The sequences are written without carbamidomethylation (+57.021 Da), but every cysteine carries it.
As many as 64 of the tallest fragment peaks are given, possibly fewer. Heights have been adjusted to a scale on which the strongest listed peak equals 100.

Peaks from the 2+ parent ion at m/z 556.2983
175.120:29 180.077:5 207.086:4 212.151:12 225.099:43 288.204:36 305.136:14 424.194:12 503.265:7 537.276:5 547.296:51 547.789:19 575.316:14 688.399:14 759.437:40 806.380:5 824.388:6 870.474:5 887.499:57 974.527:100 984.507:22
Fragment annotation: y9 at 974.527 | y8 at 887.499 | prec-H2O(2+) at 547.296 | b2 at 225.099 | y7 at 759.437 | y2 at 288.204 | y1 at 175.120 | prec-NH3(2+) at 547.789 | y5 at 575.316 | y6 at 688.399 | b4 at 424.194 | b8 at 824.388 | b5 at 537.276 | y8-NH3 at 870.474 | b8-H2O at 806.380 | b2-H2O at 207.086
Proposed peptide: HSQALTGEIR, 99%
Formula: C46H78N16O16
Calculated monoisotopic mass: 1110.5782 Da
Mass error: +3.5 ppm
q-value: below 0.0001
From protein: 3-phosphoshikimate 1-carboxyvinyltransferase (aroA, P0C100)
Protein positions: 14-23
Taxon: Brucella abortus
Neutral mass: 1110.582 Da

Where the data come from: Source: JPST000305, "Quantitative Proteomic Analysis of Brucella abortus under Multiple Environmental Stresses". In terms of species, the sample is from Brucella abortus. Recorded for this sample: strain: 104-M; material: cells. Digested with trypsin. Spectrometer: Q Exactive.